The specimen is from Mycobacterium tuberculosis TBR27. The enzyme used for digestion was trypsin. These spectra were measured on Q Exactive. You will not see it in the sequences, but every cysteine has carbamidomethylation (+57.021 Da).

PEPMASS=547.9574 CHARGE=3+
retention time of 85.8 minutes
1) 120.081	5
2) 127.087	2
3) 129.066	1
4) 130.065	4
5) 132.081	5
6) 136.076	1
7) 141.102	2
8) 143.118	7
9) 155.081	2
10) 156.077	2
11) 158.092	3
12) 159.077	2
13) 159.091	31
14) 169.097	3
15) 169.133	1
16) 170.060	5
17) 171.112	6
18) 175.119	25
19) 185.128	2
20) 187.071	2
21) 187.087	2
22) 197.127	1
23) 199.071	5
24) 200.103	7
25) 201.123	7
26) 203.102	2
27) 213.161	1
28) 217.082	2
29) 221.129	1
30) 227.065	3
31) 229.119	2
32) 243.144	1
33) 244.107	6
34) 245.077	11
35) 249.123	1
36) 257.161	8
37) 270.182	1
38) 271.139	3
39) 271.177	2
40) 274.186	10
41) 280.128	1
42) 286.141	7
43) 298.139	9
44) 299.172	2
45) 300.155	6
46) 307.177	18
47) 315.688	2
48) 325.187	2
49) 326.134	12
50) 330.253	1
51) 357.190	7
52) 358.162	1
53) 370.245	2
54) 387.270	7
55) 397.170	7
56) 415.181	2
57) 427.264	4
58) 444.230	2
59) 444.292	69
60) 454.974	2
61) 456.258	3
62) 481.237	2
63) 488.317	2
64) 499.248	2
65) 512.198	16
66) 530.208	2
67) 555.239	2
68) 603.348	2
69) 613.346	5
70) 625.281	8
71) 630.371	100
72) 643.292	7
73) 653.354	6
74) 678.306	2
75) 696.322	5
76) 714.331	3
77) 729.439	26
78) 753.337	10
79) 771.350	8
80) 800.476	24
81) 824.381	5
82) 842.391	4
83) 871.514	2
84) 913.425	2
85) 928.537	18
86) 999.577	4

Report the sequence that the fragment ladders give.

Precursor neutral mass is 1640.850 Da (m/z 547.9574, charge state 3+).

Reading from the C-terminal end, the y series starts at water plus a proton (19.018):
y1 175.119: +156.101 = R
y2 274.186: +99.067 = V
y3 387.270: +113.084 = L/I
y4 444.292: +57.022 = G
y5 630.371: +186.079 = W
y6 729.439: +99.068 = V
y7 800.476: +71.037 = A
y8 871.514: +71.038 = A
y9 928.537: +57.023 = G
y10 999.577: +71.040 = A
Remaining mass between the last y ion and MH+: 642.28 = a stretch of undetermined residues

The b series is read from the N-terminus and starts from a proton (1.007):
b2 245.077: +244.070 = maybe D + E, or M(+15.99) + P; order not shown
b4 415.181: +170.104 = maybe A + V, or G + L/I; order not shown
b5 530.208: +115.027 = D
b6 643.292: +113.084 = L/I
b7 714.331: +71.039 = A
b8 771.350: +57.019 = G
b9 842.391: +71.041 = A
b10 913.425: +71.034 = A

Combined: (244.070 Da)(170.104 Da)DLAGAAVWGLVR. These steps give only the mass of each gap. Leu and Ile weigh the same, so both are written L.

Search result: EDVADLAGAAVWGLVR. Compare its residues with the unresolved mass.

244.070 Da is ED, whose residues add up to 244.070.
170.104 Da is VA, whose residues add up to 170.106.
The peptide's calculated mass is 1640.852 Da.

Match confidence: almost certain
Interpreted peaks: 129.066 -> int(AG) | 143.118 -> int(VA-CO) | 158.092 -> y1-NH3 | 159.077 -> int(AD-CO) | 159.091 -> immonium W | 171.112 -> int(VA) | 175.119 -> y1 | 185.128 -> int(LA) | 187.071 -> int(AD) | 200.103 -> int(AGA) | 201.123 -> int(DL-CO) | 213.161 -> int(LV) | 217.082 -> a2 | 227.065 -> b2-H2O | 229.119 -> int(DL) | 244.107 -> int(WG) | 245.077 -> b2 | 257.161 -> y2-NH3 | 270.182 -> int(GLV) | 271.139 -> int(AGAA) | 274.186 -> y2 | 286.141 -> int(DVA) | 299.172 -> int(GAAV) | 300.155 -> int(ADL) | 307.177 -> y5-NH3++ | 315.688 -> y5++ | 326.134 -> b3-H2O | 357.190 -> int(AVW) | 370.245 -> y3-NH3 | 387.270 -> y3 | 397.170 -> b4-H2O | 415.181 -> b4 | 427.264 -> y4-NH3 | 444.292 -> y4 | 456.258 -> y9-NH3++ | 512.198 -> b5-H2O | 530.208 -> b5 | 613.346 -> y5-NH3 | 625.281 -> b6-H2O | 630.371 -> y5 | 643.292 -> b6 | 696.322 -> b7-H2O | 714.331 -> b7 | 729.439 -> y6 | 753.337 -> b8-H2O | 771.350 -> b8 | 800.476 -> y7 | 824.381 -> b9-H2O | 842.391 -> b9 | 871.514 -> y8 | 913.425 -> b10 | 928.537 -> y9 | 999.577 -> y10